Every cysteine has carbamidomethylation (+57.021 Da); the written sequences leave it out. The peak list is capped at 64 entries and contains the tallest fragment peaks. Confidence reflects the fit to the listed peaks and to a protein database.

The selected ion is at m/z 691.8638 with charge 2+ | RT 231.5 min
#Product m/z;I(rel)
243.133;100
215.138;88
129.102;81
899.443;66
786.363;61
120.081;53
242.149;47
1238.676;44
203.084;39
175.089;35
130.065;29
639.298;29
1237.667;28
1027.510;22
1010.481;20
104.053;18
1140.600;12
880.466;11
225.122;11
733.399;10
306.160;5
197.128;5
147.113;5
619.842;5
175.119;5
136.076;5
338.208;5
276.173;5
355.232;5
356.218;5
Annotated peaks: 147.11 = y1; 639.30 = y5; 786.36 = y6; 899.44 = y7; 1027.51 = y8; 1140.60 = y9; 243.13 = b2; 356.22 = b3; 129.10 = y1-H2O; 1010.48 = y8-NH3; 225.12 = b2-H2O; 338.21 = b3-H2O; 215.14 = a2; 242.15 = int. LQ; 355.23 = int. LLQ; 120.08 = F immonium
Peptide call: ELLQLFSEFEK, 99%
Modified residues: none
Elemental formula: C65H99N13O20
Explained intensity: 71%
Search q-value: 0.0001
Protein's organism: Pseudomonas putida
Measured neutral mass: 1381.713 Da

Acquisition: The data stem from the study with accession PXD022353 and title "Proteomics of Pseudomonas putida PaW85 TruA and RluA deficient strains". Sample organism: Pseudomonas putida KT2440. Cleavage enzyme: trypsin. What were the spectra measured on? LTQ Orbitrap XL.